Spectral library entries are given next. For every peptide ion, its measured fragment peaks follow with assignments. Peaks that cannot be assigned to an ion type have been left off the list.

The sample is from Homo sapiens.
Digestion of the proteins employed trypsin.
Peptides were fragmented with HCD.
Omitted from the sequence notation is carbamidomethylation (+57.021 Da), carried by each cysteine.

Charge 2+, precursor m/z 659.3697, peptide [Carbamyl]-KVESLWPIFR
	102.055		6 Imm-E
	120.081		8 Imm-F
	144.113		35 a1
	159.091		18 Imm-W
	175.119		18 y1
	183.149		11 int(PI-CO)
	201.122		5 int(SL)
	211.144		5 int(PI)
	229.117		2 int(VE)
	243.181		37 a2
	254.149		37 b2-NH3
	271.176		18 b2
	316.151		3 int(VES)
	322.187		7 y2
	383.192		16 b3-NH3
	400.219		7 b3
	435.271		5 y3
	470.227		7 b4-NH3
	515.297		8 y4-NH3
	532.323		100 y4
	565.300		5 y9-NH3(2+)
	718.401		71 y5
	814.453		2 y6-NH3
	831.483		24 y6
	918.516		49 y7
	1029.552		11 y8-H2O
	1047.560		80 y8
	1146.627		10 y9
Confidence: almost certain

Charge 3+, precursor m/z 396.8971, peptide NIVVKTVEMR
	158.092		8 y1-NH3
	175.119		33 y1
	200.139		99 a2
	228.134		10 b2
	306.158		47 y2
	373.700		8 y6-NH3(2+)
	382.208		28 y6(2+)
	422.737		8 y7-H2O(2+)
	431.746		22 y7(2+)
	435.201		11 y3
	481.278		8 y8(2+)
	534.270		13 y4
	617.305		12 y5-H2O
	635.315		100 y5
	763.414		63 y6
Confidence: almost certain